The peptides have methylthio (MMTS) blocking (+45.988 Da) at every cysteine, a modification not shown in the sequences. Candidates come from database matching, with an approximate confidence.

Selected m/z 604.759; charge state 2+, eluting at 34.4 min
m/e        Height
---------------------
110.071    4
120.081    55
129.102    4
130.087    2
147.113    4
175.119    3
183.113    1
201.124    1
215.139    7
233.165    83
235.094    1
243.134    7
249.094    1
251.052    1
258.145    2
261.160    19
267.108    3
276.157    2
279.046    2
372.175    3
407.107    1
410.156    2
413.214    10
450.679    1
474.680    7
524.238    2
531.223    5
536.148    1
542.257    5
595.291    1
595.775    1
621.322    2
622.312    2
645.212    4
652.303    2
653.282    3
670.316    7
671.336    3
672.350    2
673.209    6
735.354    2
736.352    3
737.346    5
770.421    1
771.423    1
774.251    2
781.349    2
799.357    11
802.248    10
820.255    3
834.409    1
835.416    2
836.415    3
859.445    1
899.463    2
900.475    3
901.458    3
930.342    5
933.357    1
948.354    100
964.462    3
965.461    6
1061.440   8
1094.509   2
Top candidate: FICEQEHEK 0.99
Theoretical neutral mass: 1207.5002 Da; Intensity explained: 78%; Cleavages seen: 8 of 8; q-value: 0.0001; Source protein: Heat shock protein 105 kDa (Hsph1, Q66HA8); Location: 657-665; Precursor neutral mass: 1207.503 Da
Assignments: 948.354 (y7) | 233.165 (a2) | 120.081 (imm. F) | 261.160 (b2) | 799.357 (y6) | 413.214 (y3) | 1061.440 (y8) | 670.316 (y5) | 474.680 (y7(2+)) | 930.342 (y7-18) | 531.223 (y8(2+)) | 542.257 (y4) | 147.113 (y1) | 110.071 (imm. H) | 129.102 (y1-18) | 267.108 (internal EH) | 653.282 (y5-17) | 276.157 (y2) | 130.087 (y1-17) | 781.349 (y6-18) | 652.303 (y5-18) | 410.156 (b3) | 258.145 (y2-18) | 279.046 (internal CE) | 933.357 (b7) | 407.107 (internal CEQ) | 536.148 (internal CEQE) | 251.052 (internal CE-28)

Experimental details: In terms of species, the sample is from Rattus norvegicus. Sample conditions: strain: BXH6 recombinant inbred; material: liver; genotype: Tuft1 nonsense mutant. Peptides were produced with trypsin as the protease. The spectra come from Orbitrap Exploris 480, and fragmentation was by HCD.